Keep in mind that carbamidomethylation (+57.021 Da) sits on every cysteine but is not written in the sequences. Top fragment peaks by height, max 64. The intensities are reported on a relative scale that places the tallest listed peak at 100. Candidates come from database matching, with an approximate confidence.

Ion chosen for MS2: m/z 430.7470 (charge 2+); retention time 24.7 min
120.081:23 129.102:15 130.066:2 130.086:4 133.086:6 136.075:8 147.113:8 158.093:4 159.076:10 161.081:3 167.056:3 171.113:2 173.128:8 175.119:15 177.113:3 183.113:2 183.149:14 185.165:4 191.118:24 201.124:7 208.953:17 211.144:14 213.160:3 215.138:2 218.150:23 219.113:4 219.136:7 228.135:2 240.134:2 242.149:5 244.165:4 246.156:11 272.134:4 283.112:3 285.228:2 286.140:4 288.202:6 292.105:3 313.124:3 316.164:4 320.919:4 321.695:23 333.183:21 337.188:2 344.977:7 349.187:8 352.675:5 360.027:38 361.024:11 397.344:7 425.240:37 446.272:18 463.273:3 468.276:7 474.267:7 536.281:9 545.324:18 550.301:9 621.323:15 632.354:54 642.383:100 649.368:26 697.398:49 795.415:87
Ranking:
#1 AFPIVDAK [near certain, 98%]
Molecular formula: C41H65N9O11; Calculated mass: 859.4804 Da; Precursor error: -1.1 ppm; Share of listed intensity explained: 34%; Cleavages seen: 4 of 7; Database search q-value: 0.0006; Precursor neutral mass: 859.479 Da; Residues the ladder does not order: A1-F2, I4-D6
Peaks accounted for: imm F (120.081); y1-18 (129.102); y1-17 (130.086); y1 (147.113); a2 (191.118); y2-17 (201.124); y2 (218.150); b2 (219.113); internal-VDA (286.140); b3 (316.164); y6^2+ (321.695); internal-PIVD (425.240); y5 (545.324); y6 (642.383)

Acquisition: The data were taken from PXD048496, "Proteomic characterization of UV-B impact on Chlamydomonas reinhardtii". Source species: Chlamydomonas reinhardtii. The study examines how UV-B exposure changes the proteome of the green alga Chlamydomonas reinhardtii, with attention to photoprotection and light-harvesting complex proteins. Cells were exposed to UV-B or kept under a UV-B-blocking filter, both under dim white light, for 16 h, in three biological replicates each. Sample conditions: material: cells, membrane-enriched pellet; treatment: control (UV-B blocked); time: 16 h; medium: High Salt Medium. Peptides were generated by digestion with trypsin. Spectra from Q Exactive HF.